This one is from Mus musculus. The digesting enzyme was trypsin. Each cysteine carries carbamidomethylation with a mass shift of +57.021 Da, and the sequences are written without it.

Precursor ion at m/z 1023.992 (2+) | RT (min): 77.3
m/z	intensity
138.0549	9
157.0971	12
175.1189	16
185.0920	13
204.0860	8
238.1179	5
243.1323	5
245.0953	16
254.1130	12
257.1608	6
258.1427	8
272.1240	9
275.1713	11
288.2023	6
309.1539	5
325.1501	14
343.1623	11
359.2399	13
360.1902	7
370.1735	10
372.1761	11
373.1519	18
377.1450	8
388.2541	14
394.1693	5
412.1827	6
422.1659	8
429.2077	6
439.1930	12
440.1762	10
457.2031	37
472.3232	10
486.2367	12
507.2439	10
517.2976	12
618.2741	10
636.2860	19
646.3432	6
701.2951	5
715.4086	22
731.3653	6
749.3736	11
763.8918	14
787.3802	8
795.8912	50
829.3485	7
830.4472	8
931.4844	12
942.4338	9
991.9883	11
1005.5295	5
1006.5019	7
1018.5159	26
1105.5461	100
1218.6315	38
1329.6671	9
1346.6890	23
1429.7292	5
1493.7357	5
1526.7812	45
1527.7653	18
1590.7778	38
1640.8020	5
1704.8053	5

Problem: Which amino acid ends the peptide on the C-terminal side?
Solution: R, arginine.

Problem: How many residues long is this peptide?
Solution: 19 residues.

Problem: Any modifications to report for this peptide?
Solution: Yes, this peptide has oxidation on M7.

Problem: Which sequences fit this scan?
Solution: SPSANPM[Oxidation]QISSTDNELAIR [firm, 99%]

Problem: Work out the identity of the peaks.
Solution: 175.1189 y1 | 288.2023 y2 | 359.2399 y3 | 472.3232 y4 | 715.4086 y6 | 931.4844 y8 | 1018.5159 y9 | 1105.5461 y10 | 1218.6315 y11 | 1346.6890 y12 | 1493.7357 y13 | 1590.7778 y14 | 795.8912 y14(2+) | 185.0920 b2 | 272.1240 b3 | 343.1623 b4 | 457.2031 b5 | 701.2951 b7 | 829.3485 b8 | 942.4338 b9 | 1329.6671 y12-17 | 1429.7292 y13-64 | 1526.7812 y14-64 | 763.8918 y14-64(2+) | 787.3802 y14-17(2+) | 254.1130 b3-18 | 325.1501 b4-18 | 439.1930 b5-18 | 440.1762 b5-17 | 157.0971 a2 | 429.2077 a5 | 991.9883 prec-64(2+) | 243.1323 int(EL) | 245.0953 int(PM[Oxidation]) | 370.1735 int(PSAN) | 373.1519 int(PM[Oxidation]Q) | 486.2367 int(PM[Oxidation]QI)

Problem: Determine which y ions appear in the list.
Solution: y1, y2, y3, y4, y6, y8, y9, y10, y11, y12, y13 and y14.

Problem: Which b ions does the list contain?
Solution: b2, b3, b4, b5, b7, b8 and b9.